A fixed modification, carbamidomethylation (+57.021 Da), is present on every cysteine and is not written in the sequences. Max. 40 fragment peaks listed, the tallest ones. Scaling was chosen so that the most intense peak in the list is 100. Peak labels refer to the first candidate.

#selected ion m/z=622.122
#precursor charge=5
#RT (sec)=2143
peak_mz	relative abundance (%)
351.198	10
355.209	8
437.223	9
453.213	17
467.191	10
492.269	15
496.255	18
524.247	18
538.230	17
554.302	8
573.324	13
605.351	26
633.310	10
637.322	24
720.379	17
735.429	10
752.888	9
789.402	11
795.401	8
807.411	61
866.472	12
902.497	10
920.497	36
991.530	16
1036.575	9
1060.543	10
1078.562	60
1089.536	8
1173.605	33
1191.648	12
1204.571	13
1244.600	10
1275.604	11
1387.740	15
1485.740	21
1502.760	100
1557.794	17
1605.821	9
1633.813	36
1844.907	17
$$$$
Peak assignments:
y3 +AHK 355.209
y4 +H 492.269
y5 +L 605.351
y6 +D 720.379
y7 +S 807.411
y8 +L 920.497
y9 +A 991.530
y10 +S 1078.562
y11 +L 1191.648
b9 866.472
b11 +VA 1036.575
b14 +HVD 1387.740
b15 +D 1502.760
b16 +M 1633.813
b18 +PN 1844.907
y7-H2O 789.402
y8-H2O 902.497
y10-H2O 1060.543
b15-NH3 1485.740
int. SDLH 453.213
int. HVDD 467.191
Ranking:
- KVADALT(-h2o)NAVAHVDDMPNALSALSDLHAHK, toss-up, 50%
- KVAD(-h2o)ALTNAVAHVDDMPNALSALSDLHAHK, long shot, 35%
The fragments leave the site open.
Neutral mass: 3105.574 Da

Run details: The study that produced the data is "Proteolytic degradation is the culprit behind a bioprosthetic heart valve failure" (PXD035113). Derived from Homo sapiens. Cleaved with trypsin. Instrument | maXis.